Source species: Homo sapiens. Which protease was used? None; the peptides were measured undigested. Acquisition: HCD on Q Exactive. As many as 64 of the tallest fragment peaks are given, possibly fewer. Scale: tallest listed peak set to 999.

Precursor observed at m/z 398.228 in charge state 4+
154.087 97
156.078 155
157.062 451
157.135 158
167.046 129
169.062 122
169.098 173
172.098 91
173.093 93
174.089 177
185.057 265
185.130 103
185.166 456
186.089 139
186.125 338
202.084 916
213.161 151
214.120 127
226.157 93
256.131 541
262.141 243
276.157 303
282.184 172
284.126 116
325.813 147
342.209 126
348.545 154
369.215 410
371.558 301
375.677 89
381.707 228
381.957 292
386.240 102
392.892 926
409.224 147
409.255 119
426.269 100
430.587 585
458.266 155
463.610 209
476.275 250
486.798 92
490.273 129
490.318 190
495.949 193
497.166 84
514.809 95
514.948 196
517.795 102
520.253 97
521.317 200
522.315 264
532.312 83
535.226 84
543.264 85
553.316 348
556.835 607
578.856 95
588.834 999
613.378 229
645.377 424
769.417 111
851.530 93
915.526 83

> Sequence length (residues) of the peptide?
Residues: 15.

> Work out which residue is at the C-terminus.
Aspartate (D)

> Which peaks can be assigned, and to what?
262.141: y2 +KD
532.312: y5 +AAK
517.795: y9^2+
553.316: y10^2+ +A
369.215: y10^3+
588.834: y11^2+ +A
392.892: y11^3+
645.377: y12^2+ +L
430.587: y12^3+
463.610: y13^3+ +V
202.084: b2 +SN
521.317: y10-CH4SO^2+
556.835: y11-CH4SO^2+
613.378: y12-CH4SO^2+
185.057: b2-NH3
284.126: b3-NH3
174.089: a2
214.120: internal AAA

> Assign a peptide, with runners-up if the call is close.
- SNVLAAM(ox)RKAAAKKD [0.99]

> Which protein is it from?
Large ribosomal subunit protein eL36 (RPL36, Q9Y3U8), residues 91 to 105.

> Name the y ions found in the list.
y2, y5, y9, y10, y11, y12 and y13.

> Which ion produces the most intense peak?
mz=588.834; ion=y11^2+; description=the last 11 residues (AAMRKAAAKKD), charge 2+

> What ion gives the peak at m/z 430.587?
It is y12^3+ at m/z 430.587: the last 12 residues (LAAMRKAAAKKD), charge 3+.